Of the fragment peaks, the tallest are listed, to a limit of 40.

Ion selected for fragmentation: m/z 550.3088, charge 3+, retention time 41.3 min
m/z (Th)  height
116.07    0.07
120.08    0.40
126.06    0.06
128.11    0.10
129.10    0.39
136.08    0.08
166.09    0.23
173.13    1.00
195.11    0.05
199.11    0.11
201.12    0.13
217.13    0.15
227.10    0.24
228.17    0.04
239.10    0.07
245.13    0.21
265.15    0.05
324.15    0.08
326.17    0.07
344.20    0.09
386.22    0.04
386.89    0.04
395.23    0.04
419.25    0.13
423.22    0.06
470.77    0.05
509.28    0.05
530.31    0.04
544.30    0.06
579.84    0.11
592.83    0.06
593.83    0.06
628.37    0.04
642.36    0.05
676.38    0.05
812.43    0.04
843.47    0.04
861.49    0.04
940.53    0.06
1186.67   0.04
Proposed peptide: SIPPEVKFNKPFVF
P(correct): 90%
PTMs: none
Monoisotopic mass: 1647.9025 Da
Precursor error: +1.3 ppm
Matched intensity: 66%
Cleavages seen: 6 of 13
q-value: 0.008
Taxon: Homo sapiens
Assignments: 120.08 (imm(F)); 166.09 (y1); 173.13 (a2); 195.11 (int PP); 199.11 (int PE-CO); 201.12 (b2); 217.13 (int PF-CO); 227.10 (int PE); 228.17 (int VK); 245.13 (int PF); 265.15 (y2); 324.15 (int PPE); 326.17 (int PEV); 344.20 (int PFV); 395.23 (b4); 423.22 (int PPEV); 509.28 (y4); 544.30 (prec-H2O³⁺); 676.38 (y11²⁺)

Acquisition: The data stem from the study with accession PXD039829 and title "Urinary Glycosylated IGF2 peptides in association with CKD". organism=Homo sapiens. Sample details: material: urine; method: CE-MS/MS, Orbitrap Velos, positive mode, HCD. No protease digestion was performed before the peptides were measured.